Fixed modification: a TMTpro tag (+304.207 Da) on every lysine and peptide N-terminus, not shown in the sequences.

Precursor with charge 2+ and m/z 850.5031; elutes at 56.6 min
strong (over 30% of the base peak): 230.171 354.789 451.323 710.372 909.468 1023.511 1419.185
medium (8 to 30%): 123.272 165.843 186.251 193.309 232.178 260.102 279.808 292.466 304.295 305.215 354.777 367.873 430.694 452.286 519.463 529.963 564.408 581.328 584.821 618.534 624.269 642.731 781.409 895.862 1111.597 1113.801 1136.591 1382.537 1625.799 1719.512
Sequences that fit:
#1 FEEAQNILK	high
Modified residues: only the fixed ones; Monoisotopic mass: 1698.9802 Da; Intensity explained: 39%; Bond coverage: 8 of 8; Source protein: E3 SUMO-protein ligase RanBP2 (Ranbp2, Q9ERU9); Location: 1292-1300; Taxon: Mus musculus
Annotated peaks: 305.215 = cleaved tag | 451.323 = y1 | 452.286 = b1 | 564.408 = y2 | 581.328 = b2 | 710.372 = b3 | 781.409 = b4 | 909.468 = b5 | 1023.511 = b6 | 1136.591 = b7

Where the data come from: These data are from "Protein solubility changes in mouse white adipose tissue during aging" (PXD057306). The biological material was derived from Mus musculus. Digestion enzyme: trypsin. Acquisition details: instrument Q Exactive HF, fragmentation HCD.